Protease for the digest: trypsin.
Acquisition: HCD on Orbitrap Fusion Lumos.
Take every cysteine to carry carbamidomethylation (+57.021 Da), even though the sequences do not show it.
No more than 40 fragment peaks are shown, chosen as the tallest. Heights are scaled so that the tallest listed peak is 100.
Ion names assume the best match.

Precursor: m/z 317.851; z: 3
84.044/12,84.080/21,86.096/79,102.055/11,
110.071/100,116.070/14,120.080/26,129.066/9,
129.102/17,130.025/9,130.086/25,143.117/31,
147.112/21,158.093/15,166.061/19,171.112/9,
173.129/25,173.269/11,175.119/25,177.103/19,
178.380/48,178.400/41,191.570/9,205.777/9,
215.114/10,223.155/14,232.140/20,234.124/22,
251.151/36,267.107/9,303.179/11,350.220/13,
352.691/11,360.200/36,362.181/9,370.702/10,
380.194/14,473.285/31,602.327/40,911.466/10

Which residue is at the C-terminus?
Arginine [R].

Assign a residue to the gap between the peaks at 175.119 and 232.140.
That is a gap of 57.021, so it matches glycine (G) (residue mass 57.021).

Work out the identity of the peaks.
175.119 is y1 | 232.140 is y2 | 303.179 is y3 | 360.200 is y4 | 473.285 is y5 | 602.327 is y6 | 350.220 is b3 | 158.093 is y1-17 | 215.114 is y2-17 | 129.066 is internal GA | 143.117 is internal LG-28 | 171.112 is internal LG | 223.155 is internal LH-28 | 251.151 is internal LH | 267.107 is internal HE | 362.181 is internal LHE-18 | 380.194 is internal LHE | 84.044 is Imm-E-18 | 86.096 is Imm-L/I | 102.055 is Imm-E | 110.071 is Imm-H

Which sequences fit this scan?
{"VLHELGAGR": 0.99}

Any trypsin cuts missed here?
No, none.

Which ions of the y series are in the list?
y1, y2, y3, y4, y5 and y6.